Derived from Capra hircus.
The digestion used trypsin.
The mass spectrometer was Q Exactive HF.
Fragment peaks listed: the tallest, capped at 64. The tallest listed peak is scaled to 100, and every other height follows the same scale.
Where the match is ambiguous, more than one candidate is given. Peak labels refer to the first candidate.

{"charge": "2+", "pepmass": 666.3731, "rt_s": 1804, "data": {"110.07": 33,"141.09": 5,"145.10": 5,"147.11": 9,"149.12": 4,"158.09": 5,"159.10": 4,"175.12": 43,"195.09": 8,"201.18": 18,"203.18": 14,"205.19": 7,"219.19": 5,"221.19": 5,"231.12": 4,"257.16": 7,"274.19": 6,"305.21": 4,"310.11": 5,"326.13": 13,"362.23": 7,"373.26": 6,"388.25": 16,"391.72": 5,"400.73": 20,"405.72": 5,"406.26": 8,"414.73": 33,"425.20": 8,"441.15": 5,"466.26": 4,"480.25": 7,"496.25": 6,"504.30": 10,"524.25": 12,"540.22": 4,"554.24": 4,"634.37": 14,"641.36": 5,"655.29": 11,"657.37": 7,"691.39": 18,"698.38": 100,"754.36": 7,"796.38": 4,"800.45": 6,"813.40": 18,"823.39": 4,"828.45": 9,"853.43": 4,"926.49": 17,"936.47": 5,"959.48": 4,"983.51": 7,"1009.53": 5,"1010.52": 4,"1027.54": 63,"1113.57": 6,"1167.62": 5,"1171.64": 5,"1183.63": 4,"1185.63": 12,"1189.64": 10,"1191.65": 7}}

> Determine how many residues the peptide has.
The peptide is 9 residues long.

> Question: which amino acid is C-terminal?
Arginine (R)

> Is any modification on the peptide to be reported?
Yes; an iTRAQ 8-plex tag on the N-terminus.

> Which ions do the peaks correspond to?
175.12: y1 +R, 274.19: y2 +V, 373.26: y3 +V, 504.30: y4 +M, 641.36: y5 +H, 698.38: y6 +G, 813.40: y7 +D, 926.49: y8 +L, 406.26: b1 +[iTRAQ8plex]-T, 634.37: b3 +LD, 691.39: b4 +G, 828.45: b5 +H, 414.73: b5++, 959.48: b6 +M, 480.25: b6++, 158.09: y1-NH3, 257.16: y2-NH3, 796.38: y7-NH3, 405.72: b5-H2O++, 800.45: a5, 657.37: prec-H2O++, 195.09: internal-GH, 231.12: internal-MV, 310.11: internal-DGH, 326.13: internal-GHM, 425.20: internal-GHMV, 441.15: internal-DGHM, 110.07: Imm-H, 305.21: whole tag

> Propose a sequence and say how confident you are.
[iTRAQ8plex]-TLDGHMVVR
Estimated probability: 99%
Lower-ranked matches: none found